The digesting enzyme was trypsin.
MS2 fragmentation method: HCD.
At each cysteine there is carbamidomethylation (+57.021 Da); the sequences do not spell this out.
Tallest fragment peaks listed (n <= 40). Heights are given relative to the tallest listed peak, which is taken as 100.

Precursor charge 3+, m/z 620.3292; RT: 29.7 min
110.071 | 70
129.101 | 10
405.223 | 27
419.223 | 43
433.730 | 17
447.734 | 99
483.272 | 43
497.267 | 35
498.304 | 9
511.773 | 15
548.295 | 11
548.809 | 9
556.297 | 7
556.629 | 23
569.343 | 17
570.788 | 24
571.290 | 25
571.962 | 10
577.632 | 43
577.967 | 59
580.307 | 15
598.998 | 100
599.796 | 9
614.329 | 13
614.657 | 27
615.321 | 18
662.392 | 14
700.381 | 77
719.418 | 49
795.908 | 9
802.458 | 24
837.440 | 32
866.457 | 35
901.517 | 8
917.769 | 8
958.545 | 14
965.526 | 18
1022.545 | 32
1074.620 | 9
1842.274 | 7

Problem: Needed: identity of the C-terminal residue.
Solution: K = lysine.

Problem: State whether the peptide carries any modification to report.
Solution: Reportable modification: yes; oxidation on M10.

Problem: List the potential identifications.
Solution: IRIDAMHGVM(ox)GPYVRK, probability 99%

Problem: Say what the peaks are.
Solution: 110.071 imm. H | 129.101 y1-H2O | 419.223 b7(2+) | 433.730 y7(2+) | 447.734 b8(2+) | 483.272 y8(2+) | 497.267 b9(2+) | 498.304 b4 | 511.773 y9(2+) | 569.343 b5 | 570.788 b10(2+) | 571.290 b10(2+) M+1 | 580.307 y10(2+) | 598.998 parent-CH4SO(3+) | 614.329 parent-H2O(3+) | 614.657 parent-NH3(3+) | 662.392 y5 | 700.381 b6 | 719.418 y6 | 802.458 y7-CH4SO | 837.440 b7 | 866.457 y7 | 958.545 y9-CH4SO | 965.526 y8 | 1022.545 y9